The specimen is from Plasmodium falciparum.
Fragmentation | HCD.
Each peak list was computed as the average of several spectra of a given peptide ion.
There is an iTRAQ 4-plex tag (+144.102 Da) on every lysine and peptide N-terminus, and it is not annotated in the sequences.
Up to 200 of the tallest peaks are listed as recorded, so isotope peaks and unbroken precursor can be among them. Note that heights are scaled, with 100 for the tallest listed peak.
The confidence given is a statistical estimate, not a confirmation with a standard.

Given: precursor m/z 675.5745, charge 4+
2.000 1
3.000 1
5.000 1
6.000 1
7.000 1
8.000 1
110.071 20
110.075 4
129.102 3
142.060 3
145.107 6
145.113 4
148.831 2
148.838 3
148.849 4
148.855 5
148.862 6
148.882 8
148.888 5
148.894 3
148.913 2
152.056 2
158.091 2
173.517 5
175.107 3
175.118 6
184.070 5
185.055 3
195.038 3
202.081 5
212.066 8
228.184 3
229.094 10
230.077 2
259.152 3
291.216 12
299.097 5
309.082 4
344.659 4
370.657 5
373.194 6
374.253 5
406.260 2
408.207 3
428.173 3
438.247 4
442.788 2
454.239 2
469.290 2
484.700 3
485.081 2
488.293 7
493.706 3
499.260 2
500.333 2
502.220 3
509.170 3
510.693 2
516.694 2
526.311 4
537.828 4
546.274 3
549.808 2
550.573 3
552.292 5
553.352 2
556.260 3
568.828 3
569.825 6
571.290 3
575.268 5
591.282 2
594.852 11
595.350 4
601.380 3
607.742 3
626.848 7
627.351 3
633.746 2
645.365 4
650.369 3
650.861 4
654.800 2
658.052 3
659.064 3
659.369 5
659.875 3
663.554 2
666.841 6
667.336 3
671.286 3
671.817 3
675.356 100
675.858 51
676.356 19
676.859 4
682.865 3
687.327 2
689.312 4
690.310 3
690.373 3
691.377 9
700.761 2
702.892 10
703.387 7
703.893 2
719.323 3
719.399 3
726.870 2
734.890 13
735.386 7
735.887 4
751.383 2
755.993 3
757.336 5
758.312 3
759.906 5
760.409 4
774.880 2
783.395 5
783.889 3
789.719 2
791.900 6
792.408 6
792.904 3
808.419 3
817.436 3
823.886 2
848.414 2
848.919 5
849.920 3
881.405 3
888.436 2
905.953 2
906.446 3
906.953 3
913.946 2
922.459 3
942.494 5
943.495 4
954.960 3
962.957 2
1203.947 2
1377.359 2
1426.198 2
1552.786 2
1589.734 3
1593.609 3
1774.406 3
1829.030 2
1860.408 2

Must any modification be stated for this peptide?
Yes. Reportable: oxidation on M19.

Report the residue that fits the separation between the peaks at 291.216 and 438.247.
For a gap of 147.031, the match is methionine (M) with oxidation, with residue mass 147.035.

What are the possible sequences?
NNSNNSNNNNSENSNKLNM[Oxidation]K
Match probability: 99%
Other contenders: none

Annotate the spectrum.
145.11 is whole tag; 259.15 is b1; 291.22 is y1; 373.19 is b2; 374.25 is y2-CH4SO; 438.25 is y2; 469.29 is y5^2; 488.29 is y3-CH4SO; 500.33 is int(NKL); 526.31 is y6^2; 537.83 is y7-CH4SO^2; 552.29 is y3; 556.26 is b4-H2O; 569.83 is y7^2; 594.85 is y8-CH4SO^2; 595.35 is y8-CH4SO^2 M+1; 601.38 is y4-CH4SO; 626.85 is y8^2; 627.35 is y8^2 M+1; 659.37 is y9-CH4SO^2; 659.88 is y9-CH4SO^2 M+1; 671.29 is b5-NH3; 682.87 is y9-NH3^2; 691.38 is y9^2; 702.89 is y10-CH4SO^2; 703.39 is y10-CH4SO^2 M+1; 703.89 is y10-CH4SO^2 M+2; 734.89 is y10^2; 735.39 is y10^2 M+1; 735.89 is y10^2 M+2; 757.34 is b6-H2O; 758.31 is b6-NH3; 759.91 is y11-CH4SO^2; 760.41 is y11-CH4SO^2 M+1; 783.40 is y11-NH3^2; 783.89 is y11-NH3^2 M+1; 791.90 is y11^2; 792.41 is y11^2 M+1; 792.90 is y11^2 M+2; 848.92 is y12^2; 905.95 is y13^2; 906.45 is y13^2 M+1; 906.95 is y13^2 M+2; 962.96 is y14^2

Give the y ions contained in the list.
y1, y2, y3, y5, y6, y7, y8, y9, y10, y11, y12, y13 and y14.

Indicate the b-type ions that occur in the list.
b1 and b2.

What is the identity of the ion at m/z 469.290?
m/z 469.290 = y5^2; the last 5 residues (KLNMK), charge 2+.